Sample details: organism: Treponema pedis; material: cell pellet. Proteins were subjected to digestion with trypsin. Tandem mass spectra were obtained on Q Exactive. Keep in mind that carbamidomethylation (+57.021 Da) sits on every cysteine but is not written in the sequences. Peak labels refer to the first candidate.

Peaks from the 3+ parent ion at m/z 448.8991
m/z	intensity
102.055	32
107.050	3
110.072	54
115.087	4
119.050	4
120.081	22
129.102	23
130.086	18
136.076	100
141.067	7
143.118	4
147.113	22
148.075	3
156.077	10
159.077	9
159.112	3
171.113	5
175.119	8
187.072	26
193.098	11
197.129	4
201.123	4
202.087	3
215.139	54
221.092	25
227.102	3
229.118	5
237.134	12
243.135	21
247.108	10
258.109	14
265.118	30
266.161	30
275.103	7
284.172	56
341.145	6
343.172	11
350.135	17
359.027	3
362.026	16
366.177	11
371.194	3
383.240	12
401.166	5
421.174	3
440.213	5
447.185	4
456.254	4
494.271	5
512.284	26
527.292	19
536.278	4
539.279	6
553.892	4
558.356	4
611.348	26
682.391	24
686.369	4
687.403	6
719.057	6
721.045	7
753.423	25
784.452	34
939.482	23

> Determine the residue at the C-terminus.
It is lysine (K).

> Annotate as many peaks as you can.
147.113 -> y1, 284.172 -> y2, 383.240 -> y3, 512.284 -> y4, 611.348 -> y5, 682.391 -> y6, 753.423 -> y7, 939.482 -> y9, 243.135 -> b2, 129.102 -> y1-H2O, 130.086 -> y1-NH3, 266.161 -> y2-H2O, 494.271 -> y4-H2O, 215.139 -> a2, 143.118 -> int AV-CO, 159.077 -> int GE-CO, 171.113 -> int AV, 187.072 -> int GE, 193.098 -> int YG-CO, 201.123 -> int VE-CO, 221.092 -> int YG, 229.118 -> int VE, 237.134 -> int VH, 258.109 -> int GEA, 350.135 -> int EYG, 366.177 -> int EVH, 371.194 -> int EAAV, 421.174 -> int YGEA, 102.055 -> immonium E, 110.072 -> immonium H, 136.076 -> immonium Y

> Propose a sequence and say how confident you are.
1. LEYGEAAVEVHK (0.99)

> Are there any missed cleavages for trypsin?
No.